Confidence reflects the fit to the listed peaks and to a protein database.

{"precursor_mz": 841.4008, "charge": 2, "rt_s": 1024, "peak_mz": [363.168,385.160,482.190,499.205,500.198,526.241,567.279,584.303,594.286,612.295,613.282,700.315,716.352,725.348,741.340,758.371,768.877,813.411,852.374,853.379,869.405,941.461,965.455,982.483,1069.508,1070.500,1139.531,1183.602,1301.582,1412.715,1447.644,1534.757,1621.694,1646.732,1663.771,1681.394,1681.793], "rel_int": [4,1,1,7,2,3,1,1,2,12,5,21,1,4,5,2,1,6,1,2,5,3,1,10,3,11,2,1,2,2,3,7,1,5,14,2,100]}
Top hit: (+42.01)-IDNNIEQISSYKSE (prob. 60%)
Identified fragments: p (1681.793), y6 (700.315), b5 (612.295), y9 (1070.500), b8 (982.483), b13 (1534.757), b4 (499.205), y7 (813.411), b7 (869.405), b6 (741.340), y5 (613.282), y8 (941.461), b9 (1069.508), y4 (526.241), b11-18 (1301.582), b5-18 (594.286), b10-17 (1139.531), a5 (584.303), b8-17 (965.455), b4-17 (482.190), y10 (1183.602), b7-17 (852.374)

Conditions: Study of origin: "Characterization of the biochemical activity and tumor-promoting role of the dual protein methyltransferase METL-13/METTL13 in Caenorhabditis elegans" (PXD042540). The sample under study is from Caenorhabditis elegans. The digesting enzyme was Glu-C.